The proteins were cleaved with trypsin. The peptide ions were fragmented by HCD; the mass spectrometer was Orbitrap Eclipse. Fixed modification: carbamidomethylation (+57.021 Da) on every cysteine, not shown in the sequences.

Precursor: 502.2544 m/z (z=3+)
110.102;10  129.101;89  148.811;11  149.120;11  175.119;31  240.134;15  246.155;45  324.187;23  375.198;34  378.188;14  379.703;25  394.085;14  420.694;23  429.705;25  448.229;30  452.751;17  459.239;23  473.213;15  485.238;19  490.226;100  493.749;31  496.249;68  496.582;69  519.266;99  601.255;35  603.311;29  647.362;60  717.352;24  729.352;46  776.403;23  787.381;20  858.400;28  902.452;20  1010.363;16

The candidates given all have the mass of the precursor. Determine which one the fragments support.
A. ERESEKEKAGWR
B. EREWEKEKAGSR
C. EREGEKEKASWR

The peptide is EREGEKEKASWR (C). Matched b and y ions per candidate: 1 for A, 4 for B and 12 for C.

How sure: confident, 99%
Fragment matches: y1 = 175.119 | y5^2 = 324.187 | y6-H2O^2 = 379.703 | b7-H2O^2 = 420.694 | b7^2 = 429.705 | y3 = 448.229 | y7^2 = 452.751 | y11^3 = 459.239 | b8-NH3^2 = 485.238 | b8^2 = 493.749 | parent-H2O^3 = 496.249 | parent-NH3^3 = 496.582 | y4 = 519.266 | b5 = 601.255 | y5 = 647.362 | b6 = 729.352 | y6 = 776.403 | b7 = 858.400